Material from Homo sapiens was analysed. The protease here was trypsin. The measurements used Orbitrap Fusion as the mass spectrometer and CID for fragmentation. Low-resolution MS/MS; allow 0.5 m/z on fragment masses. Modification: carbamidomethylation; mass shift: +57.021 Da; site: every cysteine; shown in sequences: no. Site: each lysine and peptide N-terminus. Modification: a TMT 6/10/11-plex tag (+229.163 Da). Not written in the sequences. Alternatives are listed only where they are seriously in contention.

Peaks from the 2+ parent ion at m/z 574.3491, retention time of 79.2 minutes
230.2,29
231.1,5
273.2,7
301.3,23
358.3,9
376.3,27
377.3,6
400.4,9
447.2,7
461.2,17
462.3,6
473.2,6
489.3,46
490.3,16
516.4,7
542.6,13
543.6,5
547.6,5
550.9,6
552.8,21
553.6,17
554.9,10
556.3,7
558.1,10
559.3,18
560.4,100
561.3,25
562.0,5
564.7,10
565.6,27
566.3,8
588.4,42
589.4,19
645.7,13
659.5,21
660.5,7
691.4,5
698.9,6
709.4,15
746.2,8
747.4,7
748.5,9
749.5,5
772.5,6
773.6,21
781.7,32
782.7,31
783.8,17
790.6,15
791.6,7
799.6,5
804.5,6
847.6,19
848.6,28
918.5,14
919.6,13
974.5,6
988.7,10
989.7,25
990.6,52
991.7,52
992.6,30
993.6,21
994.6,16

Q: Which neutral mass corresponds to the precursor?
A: Neutral mass: 1146.684 Da; formula: (m/z − 1.00728) × 2.

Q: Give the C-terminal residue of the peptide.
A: K, that is, lysine.

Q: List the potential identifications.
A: {"AGMVPSK": "98%"}

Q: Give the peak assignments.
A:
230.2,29 [?]
231.1,5 [?]
273.2,7 [a1]
301.3,23 [b1]
358.3,9 [b2 or y1-H2O]
376.3,27 [y1]
377.3,6 [y1 M+1]
400.4,9 [?]
447.2,7 [?]
461.2,17 [a3]
462.3,6 [?]
473.2,6 [?]
489.3,46 [b3]
490.3,16 [b3 M+1]
516.4,7 [?]
542.6,13 [?]
543.6,5 [?]
547.6,5 [?]
550.9,6 [?]
552.8,21 [?]
553.6,17 [?]
554.9,10 [?]
556.3,7 [?]
558.1,10 [?]
559.3,18 [?]
560.4,100 [y3]
561.3,25 [y3 M+1]
562.0,5 [?]
564.7,10 [?]
565.6,27 [prec-H2O++]
566.3,8 [?]
588.4,42 [b4]
589.4,19 [b4 M+1]
645.7,13 [?]
659.5,21 [y4]
660.5,7 [y4 M+1]
691.4,5 [?]
698.9,6 [?]
709.4,15 [?]
746.2,8 [?]
747.4,7 [?]
748.5,9 [?]
749.5,5 [?]
772.5,6 [?]
773.6,21 [?]
781.7,32 [?]
782.7,31 [?]
783.8,17 [?]
790.6,15 [y5]
791.6,7 [y5 M+1]
799.6,5 [?]
804.5,6 [?]
847.6,19 [y6]
848.6,28 [?]
918.5,14 [?]
919.6,13 [?]
974.5,6 [?]
988.7,10 [?]
989.7,25 [?]
990.6,52 [?]
991.7,52 [?]
992.6,30 [?]
993.6,21 [?]
994.6,16 [?]

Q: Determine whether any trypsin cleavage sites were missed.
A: The peptide contains none.

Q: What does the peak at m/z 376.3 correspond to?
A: mz=376.3; ion=y1; description=the last residue (K), charge 1+

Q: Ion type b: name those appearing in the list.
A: b1, b3 and b4.

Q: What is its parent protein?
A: Mitochondrial antiviral-signaling protein (MAVS, Q7Z434), residues 356 to 362.